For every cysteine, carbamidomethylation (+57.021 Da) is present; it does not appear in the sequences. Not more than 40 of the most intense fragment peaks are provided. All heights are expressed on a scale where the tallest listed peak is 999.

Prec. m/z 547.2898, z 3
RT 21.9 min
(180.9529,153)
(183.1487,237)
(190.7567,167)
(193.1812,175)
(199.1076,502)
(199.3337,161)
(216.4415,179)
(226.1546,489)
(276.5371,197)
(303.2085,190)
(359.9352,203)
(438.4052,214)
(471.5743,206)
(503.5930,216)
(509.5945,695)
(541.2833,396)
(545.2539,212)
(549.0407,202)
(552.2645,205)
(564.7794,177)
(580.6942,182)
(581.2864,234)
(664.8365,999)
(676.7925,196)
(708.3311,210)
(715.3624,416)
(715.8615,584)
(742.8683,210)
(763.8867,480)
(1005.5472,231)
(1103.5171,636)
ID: LPTPKPEEQSEEKK (fairly high, 90%)
Monoisotopic mass: 1638.8465 Da
Mass error: +0.7 ppm
Backbone bonds with an ion: 4 of 13
Organism: Chaetomium thermophilum
Residues the ladder does not order: P4-K5, P6-K14
Fragment assignments:
664.8365	y11++
509.5945	y13+++
1103.5171	y9+
715.8615	y12++ isotope
763.8867	y13++
715.3624	y12++
541.2833	precursor-H2O+++
183.1487	a2+
552.2645	y9++

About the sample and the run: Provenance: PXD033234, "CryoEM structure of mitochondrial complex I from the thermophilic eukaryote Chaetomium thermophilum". Origin (species): Thermochaetoides thermophila. The sample: material: purified mitochondrial complex I. The digest was prepared with trypsin. Instrument used: Orbitrap Fusion Lumos. Fragmentation used: HCD.